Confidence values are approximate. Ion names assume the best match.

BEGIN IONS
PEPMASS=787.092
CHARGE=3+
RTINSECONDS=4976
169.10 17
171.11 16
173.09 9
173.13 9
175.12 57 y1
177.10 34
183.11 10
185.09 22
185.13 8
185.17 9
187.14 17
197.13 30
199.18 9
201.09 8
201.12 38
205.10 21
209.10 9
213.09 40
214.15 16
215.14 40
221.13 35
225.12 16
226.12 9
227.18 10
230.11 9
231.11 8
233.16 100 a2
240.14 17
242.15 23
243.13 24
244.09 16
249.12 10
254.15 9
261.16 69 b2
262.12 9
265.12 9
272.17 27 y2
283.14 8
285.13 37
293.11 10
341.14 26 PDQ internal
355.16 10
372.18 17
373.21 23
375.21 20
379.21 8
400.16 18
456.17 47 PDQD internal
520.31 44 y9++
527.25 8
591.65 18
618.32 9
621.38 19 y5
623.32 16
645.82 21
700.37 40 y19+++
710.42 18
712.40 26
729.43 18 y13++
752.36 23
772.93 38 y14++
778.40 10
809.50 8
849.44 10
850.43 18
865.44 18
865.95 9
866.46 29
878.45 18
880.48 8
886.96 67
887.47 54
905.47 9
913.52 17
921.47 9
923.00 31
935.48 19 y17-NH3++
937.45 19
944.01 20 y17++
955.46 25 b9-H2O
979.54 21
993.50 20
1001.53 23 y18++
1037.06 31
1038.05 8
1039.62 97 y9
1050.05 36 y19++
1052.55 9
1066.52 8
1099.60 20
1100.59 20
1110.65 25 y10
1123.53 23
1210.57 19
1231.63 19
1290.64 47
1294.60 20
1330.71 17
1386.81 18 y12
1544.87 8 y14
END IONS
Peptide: FLPDQDVSAYLAPHALLHVPR (prob. 99%)
PTMs: none
Matched intensity: 34%
Source protein: Aldehyde dehydrogenase family protein (MXAN_2841, Q1D8H1)
Position in protein: 375-395
Taxon: Myxococcus xanthus
Neutral mass: 2358.254 Da

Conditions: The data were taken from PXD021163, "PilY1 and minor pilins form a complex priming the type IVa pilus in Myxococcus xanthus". This one is from Myxococcus xanthus DK 1622. Sample details: strain: DK1622 derivative. The enzyme used for digestion was trypsin. The instrument used was Q Exactive.